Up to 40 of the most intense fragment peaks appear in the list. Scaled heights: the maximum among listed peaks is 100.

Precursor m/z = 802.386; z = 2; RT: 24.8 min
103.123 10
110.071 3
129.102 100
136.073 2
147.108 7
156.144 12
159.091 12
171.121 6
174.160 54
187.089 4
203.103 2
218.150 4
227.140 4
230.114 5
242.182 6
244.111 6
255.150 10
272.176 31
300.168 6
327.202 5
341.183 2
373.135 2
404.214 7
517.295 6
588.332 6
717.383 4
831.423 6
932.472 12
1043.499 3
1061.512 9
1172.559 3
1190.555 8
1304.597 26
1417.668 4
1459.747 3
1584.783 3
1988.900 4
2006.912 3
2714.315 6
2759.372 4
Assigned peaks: 218.150 = y2 +AK, 404.214 = y4 +GE, 517.295 = y5 +L, 588.332 = y6 +A, 717.383 = y7 +E, 831.423 = y8 +N, 932.472 = y9 +T, 1061.512 = y10 +E, 1190.555 = y11 +E, 1304.597 = y12 +N, 1417.668 = y13 +I, 300.168 = b2 +WI, 129.102 = y1-H2O, 1043.499 = y10-H2O, 1172.559 = y11-H2O, 272.176 = a2, 373.135 = NEE internal, 159.091 = imm(W)
Assignment: WINEETNEALGEAK
Posterior probability: 99%
Could also be: nothing close
Modifications: none | Chemical formula: C69H106N18O26 | Intensity explained: 61% | Backbone bonds with an ion: 11 of 13 | Observed mass: 1602.757 Da | Order not shown by the fragments: G11-E12, A13-K14

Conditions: Proteins were cut into peptides with trypsin.